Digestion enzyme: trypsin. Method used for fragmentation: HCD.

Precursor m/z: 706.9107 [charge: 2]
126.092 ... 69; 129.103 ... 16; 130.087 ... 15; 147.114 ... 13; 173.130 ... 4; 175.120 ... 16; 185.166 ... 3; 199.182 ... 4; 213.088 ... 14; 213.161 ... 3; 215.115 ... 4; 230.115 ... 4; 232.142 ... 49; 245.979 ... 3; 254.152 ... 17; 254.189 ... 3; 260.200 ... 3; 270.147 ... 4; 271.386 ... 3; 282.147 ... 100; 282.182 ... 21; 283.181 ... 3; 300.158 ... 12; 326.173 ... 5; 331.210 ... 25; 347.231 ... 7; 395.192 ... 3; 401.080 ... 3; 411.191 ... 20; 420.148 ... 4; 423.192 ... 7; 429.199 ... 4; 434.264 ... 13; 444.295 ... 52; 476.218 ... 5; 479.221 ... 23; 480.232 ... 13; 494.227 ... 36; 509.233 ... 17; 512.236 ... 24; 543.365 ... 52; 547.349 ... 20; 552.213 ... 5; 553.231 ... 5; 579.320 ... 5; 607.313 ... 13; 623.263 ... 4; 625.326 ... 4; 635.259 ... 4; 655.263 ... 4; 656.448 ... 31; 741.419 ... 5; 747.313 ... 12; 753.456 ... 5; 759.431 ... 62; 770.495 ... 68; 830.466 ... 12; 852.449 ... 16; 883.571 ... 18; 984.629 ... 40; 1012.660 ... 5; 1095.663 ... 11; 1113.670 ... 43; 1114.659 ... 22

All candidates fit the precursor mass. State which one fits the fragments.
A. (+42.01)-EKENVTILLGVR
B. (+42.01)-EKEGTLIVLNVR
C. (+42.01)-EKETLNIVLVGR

The answer is (+42.01)-EKETLNIVLVGR, option C.

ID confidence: strong
Ion assignments:
| m/z | ion |
|---|---|
| 175.120 | y1 |
| 232.142 | y2 |
| 331.210 | y3 |
| 444.295 | y4 |
| 543.365 | y5 |
| 656.448 | y6 |
| 770.495 | y7 |
| 883.571 | y8 |
| 984.629 | y9 |
| 1113.670 | y10 |
| 300.158 | b2 |
| 429.199 | b3 |
| 215.115 | y2-NH3 |
| 1095.663 | y10-H2O |
| 282.147 | b2-H2O |
| 411.191 | b3-H2O |
| 512.236 | b4-H2O |
| 625.326 | b5-H2O |
| 852.449 | b7-H2O |
| 185.166 | internal-IV-CO |
| 213.161 | internal-IV |